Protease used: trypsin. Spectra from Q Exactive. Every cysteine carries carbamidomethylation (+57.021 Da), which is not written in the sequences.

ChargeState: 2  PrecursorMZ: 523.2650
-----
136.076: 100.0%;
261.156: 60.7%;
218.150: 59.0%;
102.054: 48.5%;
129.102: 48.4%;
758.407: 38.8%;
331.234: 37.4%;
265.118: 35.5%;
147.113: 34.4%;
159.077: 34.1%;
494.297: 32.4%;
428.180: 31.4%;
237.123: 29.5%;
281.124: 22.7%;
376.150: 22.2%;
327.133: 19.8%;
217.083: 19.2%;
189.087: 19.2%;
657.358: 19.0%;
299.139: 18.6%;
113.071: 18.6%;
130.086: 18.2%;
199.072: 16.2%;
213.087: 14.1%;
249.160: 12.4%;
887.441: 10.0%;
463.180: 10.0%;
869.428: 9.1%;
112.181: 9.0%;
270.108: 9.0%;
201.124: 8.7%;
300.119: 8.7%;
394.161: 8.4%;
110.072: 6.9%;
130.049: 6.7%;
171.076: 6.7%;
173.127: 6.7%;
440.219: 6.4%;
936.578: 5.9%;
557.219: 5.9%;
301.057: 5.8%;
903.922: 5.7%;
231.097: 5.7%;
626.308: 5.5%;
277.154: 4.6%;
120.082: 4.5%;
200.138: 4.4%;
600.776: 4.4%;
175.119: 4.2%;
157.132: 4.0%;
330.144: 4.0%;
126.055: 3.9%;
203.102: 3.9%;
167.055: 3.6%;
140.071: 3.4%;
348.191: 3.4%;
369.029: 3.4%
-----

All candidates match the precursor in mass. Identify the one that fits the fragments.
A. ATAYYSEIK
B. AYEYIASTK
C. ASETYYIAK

ASETYYIAK, labeled C. Match counts for b and y ions: 1 for A, 1 for B and 7 for C.

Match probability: 99%
Peak labels: 147.113 y1 | 218.150 y2 | 331.234 y3 | 494.297 y4 | 657.358 y5 | 758.407 y6 | 159.077 b2 | 129.102 y1-H2O | 130.086 y1-NH3 | 200.138 y2-H2O | 201.124 y2-NH3 | 270.108 b3-H2O | 189.087 int. SE-CO | 199.072 int. SE-H2O | 203.102 int. ET-CO | 213.087 int. ET-H2O | 217.083 int. SE | 231.097 int. ET | 237.123 int. TY-CO | 249.160 int. YI-CO | 265.118 int. TY | 277.154 int. YI | 299.139 int. YY-CO | 327.133 int. YY | 348.191 int. YIA | 376.150 int. ETY-H2O | 394.161 int. ETY | 428.180 int. TYY | 440.219 int. YYI | 102.054 imm. E | 136.076 imm. Y